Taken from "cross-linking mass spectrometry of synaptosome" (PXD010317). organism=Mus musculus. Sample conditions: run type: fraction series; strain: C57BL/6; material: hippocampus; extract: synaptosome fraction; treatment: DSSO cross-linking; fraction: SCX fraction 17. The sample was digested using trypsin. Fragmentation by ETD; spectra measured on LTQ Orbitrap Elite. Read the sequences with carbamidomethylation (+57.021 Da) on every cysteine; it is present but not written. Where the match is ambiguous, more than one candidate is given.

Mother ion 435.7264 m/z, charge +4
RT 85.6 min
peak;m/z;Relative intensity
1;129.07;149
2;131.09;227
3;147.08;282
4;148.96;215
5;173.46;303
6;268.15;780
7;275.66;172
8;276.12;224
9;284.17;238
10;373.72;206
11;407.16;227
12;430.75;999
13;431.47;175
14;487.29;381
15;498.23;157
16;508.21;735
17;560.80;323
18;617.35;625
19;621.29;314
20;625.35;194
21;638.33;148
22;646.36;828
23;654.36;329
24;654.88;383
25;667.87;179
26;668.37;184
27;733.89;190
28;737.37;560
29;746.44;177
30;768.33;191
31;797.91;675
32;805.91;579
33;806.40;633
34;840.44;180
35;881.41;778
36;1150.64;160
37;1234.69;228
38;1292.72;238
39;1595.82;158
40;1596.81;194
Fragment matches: 131.09 = z(1), 147.08 = c(1), 268.15 = z(2), 275.66 = z(5)²⁺, 276.12 = c(2), 284.17 = y(2), 373.72 = z(7)²⁺, 407.16 = c(3), 430.75 = z(8)²⁺, 487.29 = z(9)²⁺, 508.21 = c(4), 560.80 = z(10)²⁺, 617.35 = z(11)²⁺, 621.29 = c(5), 667.87 = z(12)²⁺, 668.37 = z(12)²⁺ isotope, 737.37 = c(13)²⁺, 746.44 = z(7), 768.33 = c(6), 797.91 = z(14)²⁺, 805.91 = c(14)²⁺, 806.40 = c(14)²⁺ isotope, 881.41 = c(7), 1234.69 = z(11)+H
What it could be:
#1 EEMTLM[+15.9949]LNVPKPGHK (99%)
PTMs: oxidation on M6
Formula: C75H126N20O23S2
Share of listed intensity explained: 71%
Backbone bonds with an ion: 11 of 14
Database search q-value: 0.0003
Stretches of unproven order: V9-P10, K11-G13